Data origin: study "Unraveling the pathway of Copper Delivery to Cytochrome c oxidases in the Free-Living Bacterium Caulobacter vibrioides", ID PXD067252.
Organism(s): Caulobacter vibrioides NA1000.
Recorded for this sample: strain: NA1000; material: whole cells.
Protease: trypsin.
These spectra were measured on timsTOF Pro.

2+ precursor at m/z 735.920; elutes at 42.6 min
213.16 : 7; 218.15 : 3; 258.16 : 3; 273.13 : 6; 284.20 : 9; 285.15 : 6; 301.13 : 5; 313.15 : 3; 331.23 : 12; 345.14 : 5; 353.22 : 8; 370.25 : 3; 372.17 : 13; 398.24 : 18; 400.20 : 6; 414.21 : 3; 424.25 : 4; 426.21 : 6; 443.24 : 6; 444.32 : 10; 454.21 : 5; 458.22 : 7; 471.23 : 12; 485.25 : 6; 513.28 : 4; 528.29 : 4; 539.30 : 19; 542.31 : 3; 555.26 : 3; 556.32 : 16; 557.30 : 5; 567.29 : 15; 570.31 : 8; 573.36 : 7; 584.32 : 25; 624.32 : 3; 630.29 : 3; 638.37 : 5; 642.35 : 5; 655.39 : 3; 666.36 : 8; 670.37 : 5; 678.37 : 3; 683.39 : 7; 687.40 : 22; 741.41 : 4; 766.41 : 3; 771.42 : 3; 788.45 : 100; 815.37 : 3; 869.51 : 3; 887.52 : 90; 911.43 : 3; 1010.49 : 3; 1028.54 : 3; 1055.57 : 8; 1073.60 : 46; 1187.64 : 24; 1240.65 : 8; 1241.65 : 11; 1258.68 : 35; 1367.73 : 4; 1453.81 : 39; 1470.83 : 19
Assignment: LVANWVTNELLAK - 99%
Modifications: none | Chemical formula: C68H111N17O19 | Bonds covered: 10 of 12 | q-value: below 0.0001 | Order not shown by the fragments: L1-V2, A12-K13
Labelled peaks: b_2 (213.16), y_2 (218.15), internal NW-CO (273.13), b_3 (284.20), internal VAN (285.15), internal NW (301.13), y_3 (331.23), internal TNE (345.14), a_4 (370.25), internal ANW (372.17), b_4 (398.24), internal NWV (400.20), y_4 (444.32), internal TNEL (458.22), internal VANW (471.23), y_9-H2O^2 (528.29), a_5 (556.32), b_5-NH3 (567.29), y_5 (573.36), b_5 (584.32), a_6 (655.39), b_6-NH3 (666.36), y_6-NH3 (670.37), b_6 (683.39), y_6 (687.40), y_7-NH3 (771.42), y_7 (788.45), y_8-H2O (869.51), y_8 (887.52), b_9-NH3 (1010.49), y_9 (1073.60), y_10 (1187.64), y_11-NH3 (1241.65), y_11 (1258.68), parent (1470.83)